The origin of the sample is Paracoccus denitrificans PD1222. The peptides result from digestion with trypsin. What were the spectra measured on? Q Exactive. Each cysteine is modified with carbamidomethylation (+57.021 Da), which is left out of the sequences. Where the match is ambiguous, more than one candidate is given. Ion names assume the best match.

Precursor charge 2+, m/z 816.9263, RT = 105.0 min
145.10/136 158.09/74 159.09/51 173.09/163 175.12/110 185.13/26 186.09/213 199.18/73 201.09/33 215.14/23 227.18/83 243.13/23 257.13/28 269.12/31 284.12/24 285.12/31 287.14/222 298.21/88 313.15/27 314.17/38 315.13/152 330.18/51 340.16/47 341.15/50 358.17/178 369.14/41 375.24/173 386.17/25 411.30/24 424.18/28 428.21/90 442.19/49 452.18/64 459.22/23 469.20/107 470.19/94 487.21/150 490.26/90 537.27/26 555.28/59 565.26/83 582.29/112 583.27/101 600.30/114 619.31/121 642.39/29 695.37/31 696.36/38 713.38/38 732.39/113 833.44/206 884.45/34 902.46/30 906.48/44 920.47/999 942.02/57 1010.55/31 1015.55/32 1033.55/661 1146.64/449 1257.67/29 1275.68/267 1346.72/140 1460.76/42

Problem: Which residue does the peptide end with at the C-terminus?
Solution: Arginine, i.e. R.

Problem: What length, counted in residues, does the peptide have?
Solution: 15 residues long.

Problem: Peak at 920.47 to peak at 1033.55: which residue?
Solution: The spacing of 113.08 matches leucine or isoleucine (L/I), whose residue mass is 113.08.

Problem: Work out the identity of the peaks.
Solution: {"y1+": 175.12, "y3+": 375.24, "y4+": 490.26, "y5+": 619.31, "y6+": 732.39, "y7+": 833.44, "y8+": 920.47, "y9+": 1033.55, "y10+": 1146.64, "y11+": 1275.68, "y12+": 1346.72, "y13+": 1460.76, "b2+": 173.09, "b3+": 287.14, "b4+": 358.17, "b5+": 487.21, "b6+": 600.30, "b7+": 713.38, "y1-NH3+": 158.09, "y8-H2O+": 902.46, "y9-H2O+": 1015.55, "y11-H2O+": 1257.67, "b3-H2O+": 269.12, "b4-H2O+": 340.16, "b4-NH3+": 341.15, "b5-H2O+": 469.20, "b5-NH3+": 470.19, "b6-H2O+": 582.29, "b6-NH3+": 583.27, "b7-H2O+": 695.37, "b7-NH3+": 696.36, "a2+": 145.10, "a4+": 330.18, "a5+": 459.22, "int AN": 186.09, "int LI-CO": 199.18, "int AE": 201.09, "int TI": 215.14, "int LI": 227.18, "int EL": 243.13, "int ANA": 257.13, "int AEL": 314.17, "int NAE": 315.13, "int ANAE": 386.17, "int NAEL": 428.21}

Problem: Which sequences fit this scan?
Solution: {"TANAELISTIEDSLR": "high"}

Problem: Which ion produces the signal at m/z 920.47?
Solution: m/z 920.47 = y8+; the last 8 residues (STIEDSLR), charge 1+.

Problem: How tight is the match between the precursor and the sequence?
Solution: The calculated m/z comes out at 816.9256, for an error of +0.9 ppm.

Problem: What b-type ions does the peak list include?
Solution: b2, b3, b4, b5, b6 and b7.